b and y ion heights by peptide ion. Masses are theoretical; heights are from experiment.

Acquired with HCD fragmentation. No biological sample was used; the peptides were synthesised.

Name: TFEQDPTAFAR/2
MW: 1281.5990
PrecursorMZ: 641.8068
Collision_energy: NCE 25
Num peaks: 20
175.1190 5 y1
246.1561 13 y2
249.1234 59 b2
331.6847 9 y6++
378.1660 24 b3
389.1981 3 y7++
393.2245 15 y3
453.2274 4 y8++
464.2616 8 y4
506.2245 8 b4
517.7487 11 y9++
565.3093 5 y5
591.2829 7 y10++
621.2515 18 b5
662.3621 100 y6
777.3890 47 y7
890.3890 2 b8
905.4476 42 y8
1034.4901 56 y9
1037.4574 1 b9

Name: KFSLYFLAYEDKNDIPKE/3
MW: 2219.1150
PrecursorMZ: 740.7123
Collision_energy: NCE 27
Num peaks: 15
148.0604 54 y1
276.1554 15 y2
373.2082 100 y3
486.2922 15 y4
639.3501 15 b5
715.3621 8 y6
786.4185 15 b6
867.9223 38 b14++
899.5026 15 b7
924.4644 38 b15++
958.4840 15 y8
970.5397 15 b8
972.9907 38 b16++
1037.0382 15 b17++
1046.5173 46 y17++

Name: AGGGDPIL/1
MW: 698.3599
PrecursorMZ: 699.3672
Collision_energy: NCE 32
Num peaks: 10
129.0659 3 b2
186.0873 4 b3
243.1088 3 b4
245.1860 12 y2
342.2387 100 y3
358.1357 42 b5
455.1885 11 b6
457.2657 5 y4
568.2725 47 b7
628.3301 2 y7

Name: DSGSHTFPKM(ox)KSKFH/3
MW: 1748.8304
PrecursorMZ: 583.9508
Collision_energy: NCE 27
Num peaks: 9
156.0768 100 y1
397.2049 50 y6++
509.7787 25 y8++
518.2722 25 y4
583.3130 75 y9++
633.8368 50 y10++
702.3663 50 y11++
774.3930 50 y13++
797.8878 50 b14++

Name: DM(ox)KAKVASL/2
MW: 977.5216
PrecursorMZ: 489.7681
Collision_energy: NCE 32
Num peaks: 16
132.1019 49 y1
219.1339 100 y2
263.0696 20 b2
290.1711 7 y3
358.7369 17 y7++
380.7047 10 b7++
424.2207 16 b8++
432.2546 66 y8++
462.2017 13 b4
517.3344 20 y5
588.3715 61 y6
590.2966 5 b5
689.3651 12 b6
716.4665 68 y7
760.4022 22 b7
847.4342 12 b8

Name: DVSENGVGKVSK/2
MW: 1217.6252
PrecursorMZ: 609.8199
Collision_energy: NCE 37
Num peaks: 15
147.1128 43 y1
215.1026 100 b2
234.1448 70 y2
302.1347 23 b3
333.2133 41 y3
394.7349 10 y8++
461.3082 19 y4
502.7722 29 y10++
518.3297 84 y5
602.2416 6 b6
617.3981 18 y6
674.4196 73 y7
788.4625 66 y8
917.5051 19 y9
1004.5371 73 y10

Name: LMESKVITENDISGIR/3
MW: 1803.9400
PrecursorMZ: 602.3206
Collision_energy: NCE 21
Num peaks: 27
175.1190 3 y1
245.1318 24 b2
345.2245 6 y3
374.1744 4 b3
432.2565 31 y4
502.7540 6 y9++
516.2757 4 b9++
545.3406 12 y5
559.2960 1 y10++
573.2972 2 b10++
630.8107 14 b11++
660.3675 10 y6
672.8777 3 y12++
687.3527 4 b12++
688.3698 5 b6
716.3937 13 y13++
730.8687 1 b13++
774.4105 13 y7
780.9150 100 y14++
801.4539 8 b7
846.4352 21 y15++
902.5016 3 b8
903.4531 4 y8
1004.5007 5 y9
1031.5442 4 b9
1117.5848 3 y10
1260.6140 4 b11